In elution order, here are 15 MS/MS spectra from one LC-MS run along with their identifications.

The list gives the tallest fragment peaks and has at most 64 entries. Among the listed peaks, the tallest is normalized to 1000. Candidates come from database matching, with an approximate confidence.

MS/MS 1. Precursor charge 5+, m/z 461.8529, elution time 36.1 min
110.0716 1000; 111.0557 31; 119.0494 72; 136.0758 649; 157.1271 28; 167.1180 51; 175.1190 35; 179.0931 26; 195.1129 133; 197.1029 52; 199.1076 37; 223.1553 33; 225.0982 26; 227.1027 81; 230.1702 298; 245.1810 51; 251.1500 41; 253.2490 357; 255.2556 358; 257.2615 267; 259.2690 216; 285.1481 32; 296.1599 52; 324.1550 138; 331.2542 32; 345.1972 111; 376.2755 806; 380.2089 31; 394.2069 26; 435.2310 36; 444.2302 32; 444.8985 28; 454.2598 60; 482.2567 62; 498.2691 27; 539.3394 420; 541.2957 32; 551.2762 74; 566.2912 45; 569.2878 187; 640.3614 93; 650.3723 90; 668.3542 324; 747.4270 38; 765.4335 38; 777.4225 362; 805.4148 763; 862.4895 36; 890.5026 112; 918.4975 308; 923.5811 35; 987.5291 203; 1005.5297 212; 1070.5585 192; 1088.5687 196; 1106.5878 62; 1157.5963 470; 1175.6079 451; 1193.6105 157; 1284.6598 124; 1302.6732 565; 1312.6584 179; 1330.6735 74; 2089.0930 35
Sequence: [TMT6plex]-DHSVHLSTSHLPPEYK[TMT6plex] (near certain)
Assigned peaks: 110.0716: imm. H; 376.2755: y1; 805.4148: b5; 136.0758: imm. Y; 1302.6732: a10; 1175.6079: b9-H2O; 539.3394: y2; 777.4225: a5; 668.3542: b4; 918.4975: b6; 230.1702: whole tag; 1005.5297: b7; 987.5291: b7-H2O; 1088.5687: b8-H2O; 569.2878: b3; 1312.6584: b10-H2O; 1193.6105: b9; 324.1550: int. PPE; 195.1129: int. PP; 890.5026: a6; 345.1972: b1; 640.3614: a4; 650.3723: y3-H2O; 227.1027: int. PE; 1330.6735: b10; 551.2762: b3-H2O; 1106.5878: b8; 482.2567: b2; 454.2598: a2; 197.1029: int. HS-CO; 167.1180: int. PP-CO; 251.1500: int. HL; 747.4270: y4-H2O; 765.4335: y4; 199.1076: int. PE-CO; 862.4895: y5; 223.1553: int. HL-CO; 541.2957: a3; 444.2302: b10+++; 285.1481: b3++; 225.0982: int. HS; 394.2069: b5-H2O++

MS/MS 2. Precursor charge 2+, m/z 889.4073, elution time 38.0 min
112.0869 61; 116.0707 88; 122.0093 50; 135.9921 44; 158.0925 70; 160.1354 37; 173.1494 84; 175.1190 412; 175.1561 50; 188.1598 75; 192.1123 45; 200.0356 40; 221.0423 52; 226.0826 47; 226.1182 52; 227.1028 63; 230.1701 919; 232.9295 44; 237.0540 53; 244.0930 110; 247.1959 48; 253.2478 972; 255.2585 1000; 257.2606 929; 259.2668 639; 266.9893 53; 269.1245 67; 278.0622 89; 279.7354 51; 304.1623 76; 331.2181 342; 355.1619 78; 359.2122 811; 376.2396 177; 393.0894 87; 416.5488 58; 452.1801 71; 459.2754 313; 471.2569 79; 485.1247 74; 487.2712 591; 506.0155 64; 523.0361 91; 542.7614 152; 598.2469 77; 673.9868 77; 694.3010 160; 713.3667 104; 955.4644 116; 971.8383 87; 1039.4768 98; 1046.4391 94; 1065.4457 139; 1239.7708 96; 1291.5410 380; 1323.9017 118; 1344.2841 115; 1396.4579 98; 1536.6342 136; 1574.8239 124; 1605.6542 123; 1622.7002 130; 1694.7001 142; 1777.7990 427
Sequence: [+229.1629]-EQPEQNEC[+45.9877]QLER (very likely)
Assigned peaks: 230.1701: whole tag; 359.2122: b1; 487.2712: b2; 1777.7990: precursor; 175.1190: y1; 1291.5410: y10; 331.2181: a1; 459.2754: a2; 694.3010: y5; 1065.4457: y8; 955.4644: b6; 713.3667: b4; 393.0894: int. NEC[+45.9877]; 355.1619: int. QPE; 598.2469: int. PEQNE; 304.1623: y2; 158.0925: y1-NH3; 112.0869: imm. R-NH3

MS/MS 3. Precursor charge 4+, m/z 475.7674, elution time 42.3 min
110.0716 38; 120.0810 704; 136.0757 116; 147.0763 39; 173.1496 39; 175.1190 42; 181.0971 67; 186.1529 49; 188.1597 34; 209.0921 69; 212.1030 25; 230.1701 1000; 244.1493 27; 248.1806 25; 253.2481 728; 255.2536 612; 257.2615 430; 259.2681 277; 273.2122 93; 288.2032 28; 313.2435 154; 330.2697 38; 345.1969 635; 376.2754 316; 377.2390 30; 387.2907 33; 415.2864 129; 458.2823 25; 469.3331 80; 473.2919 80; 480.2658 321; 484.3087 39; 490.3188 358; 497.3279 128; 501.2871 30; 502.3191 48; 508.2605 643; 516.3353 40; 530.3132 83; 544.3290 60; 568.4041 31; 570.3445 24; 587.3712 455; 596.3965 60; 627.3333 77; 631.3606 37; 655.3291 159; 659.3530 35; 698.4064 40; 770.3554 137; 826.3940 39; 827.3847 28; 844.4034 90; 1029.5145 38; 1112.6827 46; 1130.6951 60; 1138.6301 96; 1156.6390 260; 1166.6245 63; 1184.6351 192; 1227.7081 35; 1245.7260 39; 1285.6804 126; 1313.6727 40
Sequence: [TMT6plex]-DYFDGK[TMT6plex]EPNK[TMT6plex] (near certain)
Assigned peaks: 230.1701: whole tag; 120.0810: imm. F; 508.2605: b2; 345.1969: b1; 587.3712: y3; 490.3188: y2; 480.2658: a2; 376.2754: y1; 1156.6390: a6; 1184.6351: b6; 655.3291: b3; 770.3554: b4; 415.2864: int. GK[TMT6plex]; 1285.6804: a7; 136.0757: imm. Y; 530.3132: int. DGK[TMT6plex]; 473.2919: y2-NH3; 627.3333: a3; 1166.6245: b6-H2O; 544.3290: int. GK[TMT6plex]E; 1130.6951: y6; 1112.6827: y6-H2O; 1313.6727: b7; 698.4064: y4-H2O; 1245.7260: y7; 659.3530: int. DGK[TMT6plex]E; 1227.7081: y7-H2O; 387.2907: int. GK[TMT6plex]-CO; 827.3847: b5; 212.1030: int. PN; 570.3445: y3-NH3

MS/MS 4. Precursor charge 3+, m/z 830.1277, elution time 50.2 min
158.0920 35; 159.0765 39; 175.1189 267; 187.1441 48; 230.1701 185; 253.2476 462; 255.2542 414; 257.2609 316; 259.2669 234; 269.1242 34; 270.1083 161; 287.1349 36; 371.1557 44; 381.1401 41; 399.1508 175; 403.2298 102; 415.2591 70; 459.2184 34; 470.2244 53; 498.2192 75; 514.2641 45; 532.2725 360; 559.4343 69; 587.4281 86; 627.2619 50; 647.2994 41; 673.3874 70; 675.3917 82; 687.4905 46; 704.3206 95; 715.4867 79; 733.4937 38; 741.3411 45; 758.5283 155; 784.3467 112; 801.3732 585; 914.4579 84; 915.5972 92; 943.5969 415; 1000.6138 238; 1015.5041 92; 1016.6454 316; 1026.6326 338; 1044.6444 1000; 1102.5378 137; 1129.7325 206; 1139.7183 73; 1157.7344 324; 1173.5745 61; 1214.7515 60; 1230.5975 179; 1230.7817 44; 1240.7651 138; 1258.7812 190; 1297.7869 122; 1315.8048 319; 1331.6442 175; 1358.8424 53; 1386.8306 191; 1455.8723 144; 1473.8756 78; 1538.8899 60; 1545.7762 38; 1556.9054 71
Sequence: [TMT6plex]-K[TMT6plex]QDITITGASTLPGDEVER (near certain)
Assigned peaks: 1044.6444: b5; 801.3732: y7; 943.5969: b4; 532.2725: y4; 1026.6326: b5-H2O; 1157.7344: b6; 1315.8048: b8; 1016.6454: a5; 175.1189: y1; 1129.7325: a6; 1386.8306: b9; 1258.7812: b7; 230.1701: whole tag; 1230.5975: y12; 1331.6442: y13; 399.1508: int. PGDE; 270.1083: int. PGD; 1240.7651: b7-H2O; 1102.5378: y10; 1297.7869: b8-H2O; 784.3467: y7-NH3; 403.2298: y3; 704.3206: y6; 915.5972: a4; 1015.5041: y9; 587.4281: b1; 914.4579: y8; 715.4867: b2; 1473.8756: b10; 498.2192: int. PGDEV; 1139.7183: b6-H2O; 1556.9054: b11-H2O; 559.4343: a1; 1173.5745: y11; 1358.8424: a9; 627.2619: int. PGDEVE; 687.4905: a2; 514.2641: y4-H2O; 1230.7817: a7; 647.2994: y5; 159.0765: int. TG; 1545.7762: y15; 287.1349: y2-NH3; 158.0920: y1-NH3

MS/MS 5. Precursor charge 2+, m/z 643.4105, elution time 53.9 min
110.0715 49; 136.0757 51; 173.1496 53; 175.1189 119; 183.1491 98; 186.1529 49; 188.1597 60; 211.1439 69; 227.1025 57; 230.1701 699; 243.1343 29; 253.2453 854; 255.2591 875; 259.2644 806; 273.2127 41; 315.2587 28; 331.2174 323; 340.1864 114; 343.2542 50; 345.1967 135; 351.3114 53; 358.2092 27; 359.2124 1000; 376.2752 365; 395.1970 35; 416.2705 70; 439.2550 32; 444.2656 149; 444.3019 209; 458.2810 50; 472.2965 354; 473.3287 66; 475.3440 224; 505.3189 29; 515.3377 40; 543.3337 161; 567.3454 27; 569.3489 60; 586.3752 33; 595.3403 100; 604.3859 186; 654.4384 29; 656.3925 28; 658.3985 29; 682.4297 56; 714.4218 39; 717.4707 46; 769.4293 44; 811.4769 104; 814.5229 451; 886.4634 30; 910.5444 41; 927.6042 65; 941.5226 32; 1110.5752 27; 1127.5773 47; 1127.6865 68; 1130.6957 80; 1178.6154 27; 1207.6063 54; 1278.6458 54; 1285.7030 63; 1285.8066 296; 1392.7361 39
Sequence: [TMT6plex]-EIPIEVK[TMT6plex] (near certain)
Assigned peaks: 359.2124: b1; 230.1701: whole tag; 814.5229: y5; 376.2752: y1; 472.2965: b2; 331.2174: a1; 1285.8066: precursor; 475.3440: y2; 444.3019: a2; 604.3859: y3; 340.1864: int. PIE; 811.4769: b5; 927.6042: y6; 569.3489: b3; 682.4297: b4; 717.4707: y4; 910.5444: b6; 586.3752: y3-H2O; 439.2550: int. PIEV; 654.4384: a4

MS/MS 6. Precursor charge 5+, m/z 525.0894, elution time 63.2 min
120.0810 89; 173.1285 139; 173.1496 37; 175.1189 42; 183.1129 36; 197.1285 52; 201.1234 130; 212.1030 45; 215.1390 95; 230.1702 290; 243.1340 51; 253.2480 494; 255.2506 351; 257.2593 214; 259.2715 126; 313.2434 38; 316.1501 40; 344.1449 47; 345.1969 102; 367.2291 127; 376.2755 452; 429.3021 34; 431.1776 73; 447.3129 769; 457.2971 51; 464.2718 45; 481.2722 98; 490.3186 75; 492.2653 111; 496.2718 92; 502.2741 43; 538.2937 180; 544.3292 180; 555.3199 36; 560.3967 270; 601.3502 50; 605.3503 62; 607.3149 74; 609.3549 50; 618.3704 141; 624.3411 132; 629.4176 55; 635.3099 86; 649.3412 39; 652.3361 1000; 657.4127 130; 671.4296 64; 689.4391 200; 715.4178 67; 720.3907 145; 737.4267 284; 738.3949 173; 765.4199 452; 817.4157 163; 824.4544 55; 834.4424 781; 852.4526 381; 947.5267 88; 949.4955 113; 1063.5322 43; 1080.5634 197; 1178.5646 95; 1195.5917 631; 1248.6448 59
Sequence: [TMT6plex]-EHLEPNLEGLTVEEAIQNK[TMT6plex] (very likely)
Assigned peaks: 376.2755: y1; 230.1702: whole tag; 738.3949: b4; 720.3907: b4-H2O; 618.3704: y3; 949.4955: b6; 496.2718: b2; 490.3186: y2; 1248.6448: b9; 609.3549: b3; 601.3502: y3-NH3
Another precursor seems to contribute: [TMT6plex]-HNGNISLDDVIEIAK[TMT6plex]/4 at m/z 524.80, with 447.3129: y2; 481.2722: b2; 538.2937: b3; 560.3967: y3; 652.3361: b4; 689.4391: y4; 765.4199: b5; 852.4526: b6; 1080.5634: b8; 1195.5917: b9

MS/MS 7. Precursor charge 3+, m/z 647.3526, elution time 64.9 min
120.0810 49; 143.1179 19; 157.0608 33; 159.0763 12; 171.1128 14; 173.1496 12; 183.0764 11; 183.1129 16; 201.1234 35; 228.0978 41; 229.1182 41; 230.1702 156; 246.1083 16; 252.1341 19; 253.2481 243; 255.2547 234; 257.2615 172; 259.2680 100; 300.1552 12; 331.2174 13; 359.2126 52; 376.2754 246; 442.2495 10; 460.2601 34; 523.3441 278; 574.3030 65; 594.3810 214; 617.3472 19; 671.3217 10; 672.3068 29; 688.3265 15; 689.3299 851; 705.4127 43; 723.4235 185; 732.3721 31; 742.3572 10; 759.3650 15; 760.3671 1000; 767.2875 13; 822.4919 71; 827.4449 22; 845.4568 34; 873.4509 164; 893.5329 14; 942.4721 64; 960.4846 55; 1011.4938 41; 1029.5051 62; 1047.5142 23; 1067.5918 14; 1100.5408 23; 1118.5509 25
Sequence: [TMT6plex]-ETNDAISSAVEAFK[TMT6plex] (near certain)
Assigned peaks: 760.3671: b5; 689.3299: b4; 523.3441: y2; 376.2754: y1; 594.3810: y3; 723.4235: y4; 873.4509: b6; 230.1702: whole tag; 822.4919: y5; 574.3030: b3; 942.4721: b7-H2O; 1029.5051: b8-H2O; 960.4846: b7; 359.2126: b1; 120.0810: imm. F; 705.4127: y4-H2O; 228.0978: int. SSA-H2O; 229.1182: int. VE; 201.1234: int. IS; 845.4568: a6; 460.2601: b2; 732.3721: a5; 672.3068: b4-NH3; 1118.5509: b9; 1047.5142: b8; 1100.5408: b9-H2O; 143.1179: int. AV-CO; 246.1083: int. SSA; 183.1129: int. IS-H2O; 1067.5918: y8; 171.1128: int. AV; 893.5329: y6; 331.2174: a1; 300.1552: int. DAI; 159.0763: int. SA; 742.3572: b5-H2O; 442.2495: b2-H2O; 671.3217: b4-H2O

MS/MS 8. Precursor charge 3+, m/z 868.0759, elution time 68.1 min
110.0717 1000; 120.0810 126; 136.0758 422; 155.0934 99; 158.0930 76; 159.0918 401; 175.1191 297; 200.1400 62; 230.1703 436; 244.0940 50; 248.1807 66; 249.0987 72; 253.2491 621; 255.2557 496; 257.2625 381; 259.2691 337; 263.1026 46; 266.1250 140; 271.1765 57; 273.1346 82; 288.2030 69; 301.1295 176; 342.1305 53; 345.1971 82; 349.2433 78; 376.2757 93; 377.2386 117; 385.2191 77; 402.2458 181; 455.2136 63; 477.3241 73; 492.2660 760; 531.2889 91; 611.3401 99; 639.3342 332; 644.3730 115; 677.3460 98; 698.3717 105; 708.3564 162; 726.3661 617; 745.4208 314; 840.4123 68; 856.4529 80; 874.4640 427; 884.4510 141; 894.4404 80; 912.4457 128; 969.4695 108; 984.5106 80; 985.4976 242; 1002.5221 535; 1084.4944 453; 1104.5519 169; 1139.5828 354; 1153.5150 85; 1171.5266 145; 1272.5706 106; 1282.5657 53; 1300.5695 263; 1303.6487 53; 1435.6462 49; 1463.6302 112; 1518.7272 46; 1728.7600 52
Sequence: [TMT6plex]-FDFSWGDSEYHQETLENLR (near certain)
Assigned peaks: 110.0717: imm. H; 492.2660: b2; 726.3661: b4; 1002.5221: y8; 1084.4944: b7; 230.1703: whole tag; 874.4640: y7; 136.0758: imm. Y; 159.0918: imm. W; 1139.5828: y9; 639.3342: b3; 745.4208: y6; 175.1191: y1; 1300.5695: b9; 985.4976: y8-NH3; 402.2458: y3; 301.1295: int. YH; 708.3564: b4-H2O; 1171.5266: b8; 884.4510: a5; 266.1250: int. HQ; 912.4457: b5; 120.0810: imm. F; 377.2386: b1; 644.3730: y5; 1463.6302: b10; 969.4695: b6; 1272.5706: a9; 698.3717: a4; 611.3401: a3; 531.2889: y4; 1153.5150: b8-H2O; 273.1346: int. YH-CO; 856.4529: y7-H2O; 894.4404: b5-H2O; 984.5106: y8-H2O; 349.2433: a1; 385.2191: y3-NH3; 158.0930: y1-NH3; 288.2030: y2; 271.1765: y2-NH3; 1282.5657: b9-H2O; 1728.7600: b12; 244.0940: int. EN; 1435.6462: a10; 263.1026: int. DF; 1518.7272: y12

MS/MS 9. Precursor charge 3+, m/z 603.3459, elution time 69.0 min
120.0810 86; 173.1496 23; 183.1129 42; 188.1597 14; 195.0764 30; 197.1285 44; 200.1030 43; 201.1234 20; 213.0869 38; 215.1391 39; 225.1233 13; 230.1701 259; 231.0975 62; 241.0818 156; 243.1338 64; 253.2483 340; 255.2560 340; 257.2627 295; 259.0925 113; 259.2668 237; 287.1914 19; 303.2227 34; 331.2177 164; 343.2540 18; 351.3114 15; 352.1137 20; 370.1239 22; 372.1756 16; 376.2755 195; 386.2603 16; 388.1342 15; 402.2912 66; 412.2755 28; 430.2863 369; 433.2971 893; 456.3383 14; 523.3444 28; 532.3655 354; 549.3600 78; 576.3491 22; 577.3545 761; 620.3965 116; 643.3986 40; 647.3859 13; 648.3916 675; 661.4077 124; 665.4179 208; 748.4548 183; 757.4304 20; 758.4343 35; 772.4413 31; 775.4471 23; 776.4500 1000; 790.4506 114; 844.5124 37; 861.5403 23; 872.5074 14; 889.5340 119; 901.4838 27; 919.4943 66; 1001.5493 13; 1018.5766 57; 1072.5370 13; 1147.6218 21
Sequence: [TMT6plex]-TVFAQIEEEVGK[TMT6plex] (near certain)
Assigned peaks: 776.4500: b5; 433.2971: y2; 577.3545: b3; 648.3916: b4; 430.2863: b2; 532.3655: y3; 230.1701: whole tag; 376.2755: y1; 748.4548: a5; 331.2177: b1; 241.0818: int. EE-H2O; 661.4077: y4; 889.5340: b6; 620.3965: a4; 790.4506: y5; 259.0925: int. EE; 120.0810: imm. F; 549.3600: a3; 402.2912: a2; 919.4943: y6; 243.1338: int. IE; 231.0975: int. EE-CO; 1018.5766: b7; 200.1030: int. AQ; 643.3986: y4-H2O; 215.1391: int. IE-CO; 758.4343: b5-H2O; 303.2227: a1; 772.4413: y5-H2O; 412.2755: b2-H2O; 901.4838: y6-H2O; 861.5403: a6; 370.1239: int. EEE-H2O; 1147.6218: b8; 372.1756: int. IEE; 388.1342: int. EEE; 872.5074: b6-NH3; 1001.5493: b7-NH3; 225.1233: int. IE-H2O

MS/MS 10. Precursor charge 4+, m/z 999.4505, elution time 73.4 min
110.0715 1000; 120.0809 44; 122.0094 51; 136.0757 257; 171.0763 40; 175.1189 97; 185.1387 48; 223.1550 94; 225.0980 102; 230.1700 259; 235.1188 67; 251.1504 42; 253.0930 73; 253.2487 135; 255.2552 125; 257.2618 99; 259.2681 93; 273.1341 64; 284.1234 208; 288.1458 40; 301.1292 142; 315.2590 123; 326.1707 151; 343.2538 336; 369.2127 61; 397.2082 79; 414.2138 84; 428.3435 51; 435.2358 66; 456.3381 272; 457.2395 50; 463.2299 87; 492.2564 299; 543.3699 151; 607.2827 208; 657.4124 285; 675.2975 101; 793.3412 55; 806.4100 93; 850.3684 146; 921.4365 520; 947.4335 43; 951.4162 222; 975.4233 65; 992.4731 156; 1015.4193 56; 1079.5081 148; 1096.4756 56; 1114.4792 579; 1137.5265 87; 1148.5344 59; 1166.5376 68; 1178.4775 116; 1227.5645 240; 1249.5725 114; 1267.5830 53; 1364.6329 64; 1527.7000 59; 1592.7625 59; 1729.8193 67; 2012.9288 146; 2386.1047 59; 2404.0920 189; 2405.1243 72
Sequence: [+229.1629]-IISNC[+45.9877]DASSTPLDHPADLYDYHIYTGADDM[+15.9949]FSR (very likely)
Assigned peaks: 110.0715: imm. H; 1114.4792: y10-CH4SO; 921.4365: b6; 343.2538: b1; 492.2564: y4-CH4SO; 657.4124: b4; 456.3381: b2; 230.1700: whole tag; 136.0757: imm. Y; 1227.5645: y11-CH4SO; 951.4162: y9-CH4SO; 607.2827: y5-CH4SO; 284.1234: int. PAD; 2404.0920: b20; 992.4731: b7; 543.3699: b3; 326.1707: int. PLD; 1079.5081: b8; 2012.9288: b17; 850.3684: y8-CH4SO; 301.1292: int. YH; 315.2590: a1; 1178.4775: y10; 1249.5725: b10-H2O; 225.0980: int. DH-CO; 675.2975: int. PADLYD; 175.1189: y1; 223.1550: int. HI-CO; 806.4100: b5; 463.2299: int. PLDH; 414.2138: int. YHI; 397.2082: int. PADL; 253.0930: int. DH; 1166.5376: b9; 235.1188: int. HP; 1729.8193: b14; 273.1341: int. YH-CO; 1364.6329: b11; 1592.7625: b13; 2386.1047: b20-H2O; 1148.5344: b9-H2O; 1015.4193: y9; 1267.5830: b10; 428.3435: a2; 120.0809: imm. F; 251.1504: int. HI

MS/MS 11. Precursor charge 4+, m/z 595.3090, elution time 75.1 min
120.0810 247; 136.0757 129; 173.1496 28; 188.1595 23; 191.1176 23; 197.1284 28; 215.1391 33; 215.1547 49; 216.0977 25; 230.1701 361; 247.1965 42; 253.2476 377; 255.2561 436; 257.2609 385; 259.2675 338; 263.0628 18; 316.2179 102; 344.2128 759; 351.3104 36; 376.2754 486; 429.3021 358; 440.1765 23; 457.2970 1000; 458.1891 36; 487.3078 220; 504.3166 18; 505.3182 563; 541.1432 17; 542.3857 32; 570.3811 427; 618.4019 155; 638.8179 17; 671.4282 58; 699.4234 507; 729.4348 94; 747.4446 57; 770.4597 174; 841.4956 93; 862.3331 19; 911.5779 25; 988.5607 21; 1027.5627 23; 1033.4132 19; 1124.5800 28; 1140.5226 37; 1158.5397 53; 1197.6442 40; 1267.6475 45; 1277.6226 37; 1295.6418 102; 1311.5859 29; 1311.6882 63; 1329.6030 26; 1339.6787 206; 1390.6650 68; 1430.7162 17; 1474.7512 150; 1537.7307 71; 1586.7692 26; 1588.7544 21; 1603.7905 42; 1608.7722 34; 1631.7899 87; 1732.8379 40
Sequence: [+229.1629]-VETNLRC[+45.9877]FTYEELEK[+229.1629] (very likely)
Assigned peaks: 505.3182: y2; 376.2754: y1; 230.1701: whole tag; 120.0810: imm. F; 487.3078: y2-H2O; 1339.6787: b9; 618.4019: y3; 136.0757: imm. Y; 729.4348: y4-H2O; 747.4446: y4

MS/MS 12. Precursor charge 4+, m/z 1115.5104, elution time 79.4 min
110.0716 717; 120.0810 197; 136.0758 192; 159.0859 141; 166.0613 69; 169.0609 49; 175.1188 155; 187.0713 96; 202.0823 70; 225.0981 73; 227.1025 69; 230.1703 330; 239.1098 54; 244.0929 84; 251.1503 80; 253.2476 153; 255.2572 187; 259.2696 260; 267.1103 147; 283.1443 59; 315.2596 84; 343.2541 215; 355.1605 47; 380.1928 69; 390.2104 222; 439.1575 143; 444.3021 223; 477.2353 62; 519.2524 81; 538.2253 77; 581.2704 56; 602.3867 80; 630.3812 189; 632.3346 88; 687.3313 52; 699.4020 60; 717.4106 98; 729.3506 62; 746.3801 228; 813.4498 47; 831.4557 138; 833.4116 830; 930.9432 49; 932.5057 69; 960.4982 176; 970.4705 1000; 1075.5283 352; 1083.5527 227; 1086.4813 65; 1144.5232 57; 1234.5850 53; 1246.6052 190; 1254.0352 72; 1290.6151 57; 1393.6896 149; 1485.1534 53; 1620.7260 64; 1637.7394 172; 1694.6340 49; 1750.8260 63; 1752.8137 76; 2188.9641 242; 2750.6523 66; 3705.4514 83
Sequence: [+229.1629]-LTWSNEDGTGTMDIHEGDVC[+45.9877]SLGEGSVFYIHSNLESQR (very likely)
Assigned peaks: 970.4705: y8; 833.4116: y7; 110.0716: imm. H; 1075.5283: b7; 230.1703: whole tag; 2188.9641: b18; 746.3801: y6; 1083.5527: y9; 444.3021: b2; 390.2104: y3; 343.2541: b1; 120.0810: imm. F; 136.0758: imm. Y; 630.3812: b3; 960.4982: b6; 1637.7394: b13; 175.1188: y1; 1393.6896: y11; 267.1103: int. HE; 439.1575: int. HEGD; 831.4557: b5; 717.4106: b4; 187.0713: int. EG; 632.3346: y5; 315.2596: a1; 244.0929: int. NE; 519.2524: y4; 251.1503: int. IH; 602.3867: a3; 225.0981: int. HS; 202.0823: int. SN; 380.1928: int. IHE; 932.5057: a6; 1750.8260: b14; 729.3506: y6-NH3; 699.4020: b4-H2O; 1144.5232: b19++; 1290.6151: b10; 169.0609: int. EG-H2O; 813.4498: b5-H2O

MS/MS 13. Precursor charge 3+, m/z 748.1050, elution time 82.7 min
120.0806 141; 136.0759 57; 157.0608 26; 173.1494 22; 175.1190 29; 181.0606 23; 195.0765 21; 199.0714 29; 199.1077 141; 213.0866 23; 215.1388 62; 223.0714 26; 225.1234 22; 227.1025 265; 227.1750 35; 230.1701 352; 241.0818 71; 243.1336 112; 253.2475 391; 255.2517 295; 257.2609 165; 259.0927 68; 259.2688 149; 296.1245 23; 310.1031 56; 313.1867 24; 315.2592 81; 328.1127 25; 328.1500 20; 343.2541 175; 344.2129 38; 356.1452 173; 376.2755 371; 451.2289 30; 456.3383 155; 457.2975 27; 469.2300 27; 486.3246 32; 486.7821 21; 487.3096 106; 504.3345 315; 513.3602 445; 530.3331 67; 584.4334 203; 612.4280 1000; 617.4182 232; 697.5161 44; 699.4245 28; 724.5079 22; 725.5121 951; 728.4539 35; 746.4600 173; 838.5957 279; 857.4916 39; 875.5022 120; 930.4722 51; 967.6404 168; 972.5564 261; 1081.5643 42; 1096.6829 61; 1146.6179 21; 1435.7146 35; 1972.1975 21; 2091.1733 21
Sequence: [TMT6plex]-LLGVILEESSPEELQK[TMT6plex] (near certain)
Assigned peaks: 612.4280: b4; 725.5121: b5; 513.3602: b3; 376.2755: y1; 230.1701: whole tag; 504.3345: y2; 838.5957: b6; 227.1025: int. PE; 972.5564: y6; 617.4182: y3; 584.4334: a4; 343.2541: b1; 356.1452: int. PEE; 746.4600: y4; 967.6404: b7; 456.3383: b2; 199.1077: int. PE-CO; 875.5022: y5; 243.1336: int. LE; 487.3096: y2-NH3; 315.2592: a1; 241.0818: int. EE-H2O; 259.0927: int. EE; 215.1388: int. LE-CO; 1096.6829: b8; 697.5161: a5; 857.4916: y5-H2O; 728.4539: y4-H2O; 227.1750: int. IL; 486.3246: y2-H2O; 469.2300: int. PEEL; 225.1234: int. LE-H2O; 1146.6179: y8; 486.7821: y6++

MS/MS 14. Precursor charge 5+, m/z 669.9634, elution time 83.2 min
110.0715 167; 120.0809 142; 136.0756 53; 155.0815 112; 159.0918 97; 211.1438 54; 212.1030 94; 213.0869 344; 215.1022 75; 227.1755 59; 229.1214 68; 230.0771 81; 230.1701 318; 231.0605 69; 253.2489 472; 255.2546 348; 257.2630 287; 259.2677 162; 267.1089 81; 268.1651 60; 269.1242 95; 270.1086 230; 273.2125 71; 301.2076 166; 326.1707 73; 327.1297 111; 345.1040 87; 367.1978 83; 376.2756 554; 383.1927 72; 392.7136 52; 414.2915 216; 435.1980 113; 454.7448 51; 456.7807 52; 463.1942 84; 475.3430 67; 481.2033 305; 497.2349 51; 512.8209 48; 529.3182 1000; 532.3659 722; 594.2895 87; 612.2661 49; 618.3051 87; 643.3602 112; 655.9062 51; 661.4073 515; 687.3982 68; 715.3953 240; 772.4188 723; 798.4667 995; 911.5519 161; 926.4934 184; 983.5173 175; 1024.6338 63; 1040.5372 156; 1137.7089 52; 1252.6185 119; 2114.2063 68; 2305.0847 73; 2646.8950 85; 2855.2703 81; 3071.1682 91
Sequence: [TMT6plex]-ALDWGPGGGPDLIVDDGGDATLLIHEGVK[TMT6plex] (near certain)
Assigned peaks: 529.3182: b3; 798.4667: y5; 772.4188: b5; 532.3659: y3; 376.2756: y1; 661.4073: y4; 213.0869: int. PD; 230.1701: whole tag; 481.2033: int. PGGGPD; 715.3953: b4; 270.1086: int. GPD; 414.2915: b2; 926.4934: b7; 983.5173: b8; 110.0715: imm. H; 301.2076: b1; 911.5519: y6; 1040.5372: b9; 1252.6185: b11; 155.0815: int. GP; 327.1297: int. GGPD; 159.0918: imm. W; 269.1242: int. GPGG; 212.1030: int. GPG; 345.1040: int. DDGG; 267.1089: int. HE; 230.0771: int. DGG; 215.1022: int. VD; 326.1707: int. PDL; 383.1927: int. GPDL; 273.2125: a1; 231.0605: int. DD; 687.3982: a4; 475.3430: y2; 1024.6338: y7; 227.1755: int. LI; 1137.7089: y8; 512.8209: y7++

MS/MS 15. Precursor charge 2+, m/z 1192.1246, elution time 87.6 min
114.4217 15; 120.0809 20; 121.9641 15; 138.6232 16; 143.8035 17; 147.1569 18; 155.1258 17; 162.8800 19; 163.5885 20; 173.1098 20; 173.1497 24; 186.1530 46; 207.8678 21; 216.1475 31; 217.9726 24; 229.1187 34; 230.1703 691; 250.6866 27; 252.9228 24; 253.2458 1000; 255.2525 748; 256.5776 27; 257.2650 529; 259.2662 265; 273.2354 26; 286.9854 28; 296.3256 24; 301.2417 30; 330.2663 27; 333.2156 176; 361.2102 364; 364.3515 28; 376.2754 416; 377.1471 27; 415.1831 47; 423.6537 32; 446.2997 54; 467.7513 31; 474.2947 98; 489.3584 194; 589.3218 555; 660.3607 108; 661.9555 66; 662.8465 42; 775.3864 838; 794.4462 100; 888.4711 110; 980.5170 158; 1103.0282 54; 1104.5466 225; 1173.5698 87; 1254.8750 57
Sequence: [+229.1629]-MLDADITDSVIGEGC[+45.9877]VIK[+229.1629] (very likely)
Assigned peaks: 775.3864: b5; 230.1703: whole tag; 589.3218: b3; 376.2754: y1; 361.2102: b1; 1104.5466: b8; 489.3584: y2; 333.2156: a1; 980.5170: y7; 888.4711: b6; 660.3607: b4; 794.4462: y5; 474.2947: b2; 1173.5698: b9-H2O; 446.2997: a2; 415.1831: int. LDAD; 229.1187: int. LD

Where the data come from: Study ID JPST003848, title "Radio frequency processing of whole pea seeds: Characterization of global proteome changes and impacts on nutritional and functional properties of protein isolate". The specimen is from Lathyrus oleraceus subsp. oleraceus. Proteins were digested with trypsin. Mass spectrometer: Q Exactive.